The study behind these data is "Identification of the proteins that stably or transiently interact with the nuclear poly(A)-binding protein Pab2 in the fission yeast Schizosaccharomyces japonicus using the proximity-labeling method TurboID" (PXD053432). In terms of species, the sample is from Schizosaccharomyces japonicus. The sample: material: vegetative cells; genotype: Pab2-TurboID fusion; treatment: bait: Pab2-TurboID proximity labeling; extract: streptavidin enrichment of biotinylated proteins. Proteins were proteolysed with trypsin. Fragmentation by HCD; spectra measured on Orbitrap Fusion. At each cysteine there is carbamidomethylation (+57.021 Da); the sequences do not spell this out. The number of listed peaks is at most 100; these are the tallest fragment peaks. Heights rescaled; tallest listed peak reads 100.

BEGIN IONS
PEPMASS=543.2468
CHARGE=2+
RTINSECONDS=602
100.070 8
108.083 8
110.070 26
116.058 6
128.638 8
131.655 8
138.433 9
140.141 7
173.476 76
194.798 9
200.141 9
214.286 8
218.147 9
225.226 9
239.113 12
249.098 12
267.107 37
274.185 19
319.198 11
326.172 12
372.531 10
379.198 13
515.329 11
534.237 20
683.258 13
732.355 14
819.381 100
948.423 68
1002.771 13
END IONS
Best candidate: HESAEEEVR
How sure: 99%
Competing matches: none
Mods: none | Molecular formula: C43H68N14O19 | Error: +0.5 ppm | Bonds covered: 5 of 8 | Source protein: RNA-binding protein (rmn1, B6K5G4) | Location: 6-14 | Taxon: Schizosaccharomyces japonicus | Precursor neutral mass: 1084.479 Da
Marked peaks:
819.381	y7
948.423	y8
267.107	b2
110.070	imm H
534.237	p-H2O 2+
274.185	y2
732.355	y6
683.258	b6
239.113	a2
249.098	b2-H2O